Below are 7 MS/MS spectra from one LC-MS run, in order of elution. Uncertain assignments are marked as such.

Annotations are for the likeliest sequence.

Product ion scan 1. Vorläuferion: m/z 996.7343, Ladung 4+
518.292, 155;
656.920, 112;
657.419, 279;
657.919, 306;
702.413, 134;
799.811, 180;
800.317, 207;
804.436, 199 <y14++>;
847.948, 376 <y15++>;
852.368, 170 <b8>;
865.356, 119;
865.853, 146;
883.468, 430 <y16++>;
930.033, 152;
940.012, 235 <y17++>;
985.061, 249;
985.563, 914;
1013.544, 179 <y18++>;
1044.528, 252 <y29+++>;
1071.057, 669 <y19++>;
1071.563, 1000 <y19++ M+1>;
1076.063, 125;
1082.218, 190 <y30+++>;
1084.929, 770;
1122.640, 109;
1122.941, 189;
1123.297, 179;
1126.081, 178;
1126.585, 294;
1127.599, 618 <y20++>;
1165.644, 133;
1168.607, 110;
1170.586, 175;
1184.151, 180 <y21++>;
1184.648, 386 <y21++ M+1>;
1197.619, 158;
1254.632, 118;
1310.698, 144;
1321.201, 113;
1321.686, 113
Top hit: STNGDTYLGGDDFDSALIDFIASSYLQEAGIDLKKDK isolated at M+1 - 0.85; alternatively another sequence or form - 0.15
Chemical formula: C175H268N42O64
Explained intensity: 45%
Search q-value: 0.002
Neutral mass: 3982.908 Da (M+1 peak)

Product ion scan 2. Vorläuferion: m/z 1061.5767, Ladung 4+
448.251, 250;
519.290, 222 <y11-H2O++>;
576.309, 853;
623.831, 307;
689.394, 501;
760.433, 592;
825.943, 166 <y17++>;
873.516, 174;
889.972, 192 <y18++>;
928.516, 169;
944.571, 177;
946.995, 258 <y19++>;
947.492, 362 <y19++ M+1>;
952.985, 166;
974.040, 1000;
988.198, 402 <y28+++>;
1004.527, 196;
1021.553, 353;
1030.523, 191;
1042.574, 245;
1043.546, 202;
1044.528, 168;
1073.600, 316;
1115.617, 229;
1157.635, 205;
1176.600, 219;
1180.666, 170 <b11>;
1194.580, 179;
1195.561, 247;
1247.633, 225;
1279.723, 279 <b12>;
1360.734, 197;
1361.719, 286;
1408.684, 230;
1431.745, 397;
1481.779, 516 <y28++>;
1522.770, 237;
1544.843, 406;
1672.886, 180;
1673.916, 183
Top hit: IVSLDDLPVEVVPEPIMIYLINQDQPGVVGSVGTVLGTHK isolated at M+2 - 0.60; alternatively another sequence or form - 0.40
Neutral mass: 4242.278 Da (M+2 peak)

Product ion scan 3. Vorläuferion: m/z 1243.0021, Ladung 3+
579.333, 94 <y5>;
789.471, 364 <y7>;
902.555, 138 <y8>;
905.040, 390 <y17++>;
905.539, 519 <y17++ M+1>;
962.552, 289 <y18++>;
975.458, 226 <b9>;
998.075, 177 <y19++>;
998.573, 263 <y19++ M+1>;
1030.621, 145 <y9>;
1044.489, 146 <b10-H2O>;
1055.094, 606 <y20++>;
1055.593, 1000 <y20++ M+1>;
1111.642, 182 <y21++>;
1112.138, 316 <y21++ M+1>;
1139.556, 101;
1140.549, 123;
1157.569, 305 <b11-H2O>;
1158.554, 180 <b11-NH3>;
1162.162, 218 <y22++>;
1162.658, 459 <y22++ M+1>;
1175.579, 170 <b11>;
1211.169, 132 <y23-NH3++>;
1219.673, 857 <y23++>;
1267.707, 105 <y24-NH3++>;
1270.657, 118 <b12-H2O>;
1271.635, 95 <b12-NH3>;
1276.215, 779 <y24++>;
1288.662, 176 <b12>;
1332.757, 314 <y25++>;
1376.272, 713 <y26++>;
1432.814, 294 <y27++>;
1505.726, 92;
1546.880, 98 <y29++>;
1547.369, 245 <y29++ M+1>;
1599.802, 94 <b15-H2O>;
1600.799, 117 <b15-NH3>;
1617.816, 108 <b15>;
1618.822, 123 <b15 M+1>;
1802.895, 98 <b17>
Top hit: DSTTTQDLLSLIDTLNADPAIDGILVQLPLPAHVR isolated at M+1 - 0.90
Chemical formula: C164H273N43O55
Explained intensity: 97%
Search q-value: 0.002
Neutral mass: 3725.984 Da (M+1 peak)

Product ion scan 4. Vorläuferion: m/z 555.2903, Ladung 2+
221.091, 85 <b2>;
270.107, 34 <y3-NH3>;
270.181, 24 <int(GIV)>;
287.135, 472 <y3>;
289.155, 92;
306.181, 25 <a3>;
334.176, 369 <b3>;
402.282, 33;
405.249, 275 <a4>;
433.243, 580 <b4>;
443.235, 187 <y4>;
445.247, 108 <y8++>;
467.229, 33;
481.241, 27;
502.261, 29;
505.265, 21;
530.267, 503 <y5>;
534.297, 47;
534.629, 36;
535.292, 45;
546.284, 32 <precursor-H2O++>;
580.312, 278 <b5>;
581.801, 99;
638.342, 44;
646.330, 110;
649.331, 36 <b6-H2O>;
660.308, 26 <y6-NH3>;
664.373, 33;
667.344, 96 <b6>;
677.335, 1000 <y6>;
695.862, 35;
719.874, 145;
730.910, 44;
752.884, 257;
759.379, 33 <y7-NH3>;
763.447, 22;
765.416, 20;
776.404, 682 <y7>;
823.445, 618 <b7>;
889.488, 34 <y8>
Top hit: YGIVFSRPGN - 0.99
Chemical formula: C51H76N14O14
Explained intensity: 82%
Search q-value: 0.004
Neutral mass: 1108.566 Da

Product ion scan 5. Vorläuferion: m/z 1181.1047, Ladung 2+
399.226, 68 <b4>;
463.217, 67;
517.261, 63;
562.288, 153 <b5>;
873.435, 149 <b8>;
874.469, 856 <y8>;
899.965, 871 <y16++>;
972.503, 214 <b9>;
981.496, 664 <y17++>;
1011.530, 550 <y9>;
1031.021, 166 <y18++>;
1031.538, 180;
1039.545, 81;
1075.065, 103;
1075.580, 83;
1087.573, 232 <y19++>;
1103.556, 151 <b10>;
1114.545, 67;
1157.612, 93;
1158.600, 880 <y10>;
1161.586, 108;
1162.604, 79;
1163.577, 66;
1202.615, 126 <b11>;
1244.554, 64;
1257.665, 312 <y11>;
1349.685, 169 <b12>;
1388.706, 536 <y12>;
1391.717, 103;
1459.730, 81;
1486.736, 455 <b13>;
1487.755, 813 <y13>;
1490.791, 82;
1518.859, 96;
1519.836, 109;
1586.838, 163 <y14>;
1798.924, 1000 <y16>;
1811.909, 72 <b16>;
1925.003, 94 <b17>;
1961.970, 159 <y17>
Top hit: GELVYPDVVMVFHPQ[+0.9840]VITMGK isolated at M+1 - 0.75; alternatively another sequence or form - 0.25
Neutral mass: 2360.195 Da (M+1 peak)

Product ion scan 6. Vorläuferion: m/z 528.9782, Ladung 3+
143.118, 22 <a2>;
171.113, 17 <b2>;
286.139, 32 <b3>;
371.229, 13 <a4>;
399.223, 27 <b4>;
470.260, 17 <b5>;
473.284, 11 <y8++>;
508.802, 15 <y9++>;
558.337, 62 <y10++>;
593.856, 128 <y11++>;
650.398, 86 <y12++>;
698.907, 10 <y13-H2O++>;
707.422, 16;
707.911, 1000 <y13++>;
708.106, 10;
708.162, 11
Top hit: GIDLAVASIIN[+0.9840]ELKK - 0.80; alternatively another sequence or form - 0.20
Neutral mass: 1583.913 Da

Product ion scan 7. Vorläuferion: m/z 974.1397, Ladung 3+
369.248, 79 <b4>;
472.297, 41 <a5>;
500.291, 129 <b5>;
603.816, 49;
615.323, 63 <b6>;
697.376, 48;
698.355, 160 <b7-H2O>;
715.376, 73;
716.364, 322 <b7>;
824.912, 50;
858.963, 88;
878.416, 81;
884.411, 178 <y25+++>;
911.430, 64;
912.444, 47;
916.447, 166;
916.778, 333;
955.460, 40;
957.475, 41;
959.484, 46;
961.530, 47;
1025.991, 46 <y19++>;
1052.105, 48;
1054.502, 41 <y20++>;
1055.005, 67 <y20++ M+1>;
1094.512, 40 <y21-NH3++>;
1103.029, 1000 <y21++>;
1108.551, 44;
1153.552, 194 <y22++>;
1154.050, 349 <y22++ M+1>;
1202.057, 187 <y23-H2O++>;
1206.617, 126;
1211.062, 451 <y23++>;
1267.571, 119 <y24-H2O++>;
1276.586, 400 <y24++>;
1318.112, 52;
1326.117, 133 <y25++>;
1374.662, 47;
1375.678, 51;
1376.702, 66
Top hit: GIVVMN[+0.9840]TPGGNTVTTAEHTMSLLMSMAR - 0.90
Chemical formula: C121H206N34O41S4
Explained intensity: 71%
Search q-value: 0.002
Neutral mass: 2919.397 Da

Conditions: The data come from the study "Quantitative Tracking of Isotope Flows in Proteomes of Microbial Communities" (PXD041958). Conditions of this sample: organism: acid mine drainage microbial community; material: biofilm; time: time point 0; setting: laboratory bioreactor, 40 °C, aerobic. Peptides were generated by digestion with trypsin. Spectra were acquired by CID fragmentation; the instrument was LTQ Orbitrap Velos.